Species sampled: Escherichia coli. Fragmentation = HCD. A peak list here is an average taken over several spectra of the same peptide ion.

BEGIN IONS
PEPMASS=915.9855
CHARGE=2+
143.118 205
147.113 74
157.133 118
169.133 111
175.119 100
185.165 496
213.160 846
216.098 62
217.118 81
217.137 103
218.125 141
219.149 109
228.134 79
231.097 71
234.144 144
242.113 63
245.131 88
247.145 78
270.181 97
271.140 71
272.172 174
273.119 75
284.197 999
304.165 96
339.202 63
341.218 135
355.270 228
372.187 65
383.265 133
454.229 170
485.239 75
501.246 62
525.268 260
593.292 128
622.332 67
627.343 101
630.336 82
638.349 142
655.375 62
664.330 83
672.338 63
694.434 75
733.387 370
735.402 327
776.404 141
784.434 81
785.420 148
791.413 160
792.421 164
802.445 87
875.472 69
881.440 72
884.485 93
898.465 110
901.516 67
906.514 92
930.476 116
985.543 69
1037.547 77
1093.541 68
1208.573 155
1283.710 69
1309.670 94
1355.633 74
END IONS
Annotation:
147.11 → y1
185.17 → a2
213.16 → b2
216.10 → int NT
217.12 → y2-17
219.15 → int FV-28
228.13 → int AVG
234.14 → y2
247.15 → int FV
270.18 → int VAV
271.14 → int VGN
273.12 → int GNT
284.20 → b3
339.20 → int PIAG
355.27 → a4
372.19 → int VGNT
383.27 → b4
454.23 → y4
525.27 → y5
638.35 → y6
655.38 → b7
735.40 → y7
784.43 → b8-18
785.42 → b8-17
802.45 → b8
884.49 → b9-17
901.52 → b9
Leading candidate: LVAVGNTFVY(+31.99)PIAGYSK
Chance of being right: 0.99
Modifications: dioxidation on Y10
Explained intensity: 56%
Cleavages seen: 12 of 16
Residues whose order the peaks leave open: L1-V2, G5-T7, G14-Y15